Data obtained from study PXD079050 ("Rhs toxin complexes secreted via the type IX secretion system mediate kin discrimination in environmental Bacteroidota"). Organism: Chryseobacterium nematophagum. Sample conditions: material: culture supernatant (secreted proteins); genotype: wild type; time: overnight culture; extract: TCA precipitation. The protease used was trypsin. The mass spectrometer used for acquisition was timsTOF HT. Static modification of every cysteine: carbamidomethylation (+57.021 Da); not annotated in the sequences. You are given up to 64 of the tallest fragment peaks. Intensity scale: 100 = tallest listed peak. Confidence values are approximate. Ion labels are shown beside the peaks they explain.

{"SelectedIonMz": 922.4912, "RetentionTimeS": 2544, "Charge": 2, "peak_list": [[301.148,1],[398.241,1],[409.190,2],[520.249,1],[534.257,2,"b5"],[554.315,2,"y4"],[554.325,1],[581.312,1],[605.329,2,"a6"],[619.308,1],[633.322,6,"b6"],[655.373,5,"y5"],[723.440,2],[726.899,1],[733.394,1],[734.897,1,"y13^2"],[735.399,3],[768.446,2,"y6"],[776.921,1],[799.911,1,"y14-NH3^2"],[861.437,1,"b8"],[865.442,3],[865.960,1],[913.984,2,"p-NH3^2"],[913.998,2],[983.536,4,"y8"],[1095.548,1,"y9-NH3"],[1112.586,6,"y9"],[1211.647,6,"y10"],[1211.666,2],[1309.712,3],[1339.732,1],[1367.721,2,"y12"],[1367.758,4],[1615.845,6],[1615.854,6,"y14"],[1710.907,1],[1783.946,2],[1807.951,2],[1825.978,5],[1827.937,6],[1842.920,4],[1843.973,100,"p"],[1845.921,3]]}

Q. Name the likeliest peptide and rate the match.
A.
1) LDFTGVVQ(deam)NTITNHKR, 99%

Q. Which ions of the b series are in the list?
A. b5, b6 and b8.

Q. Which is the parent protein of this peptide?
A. RHS repeat-associated core domain-containing protein (D1632_15395, A0A3M7L9P9), residues 460 to 475.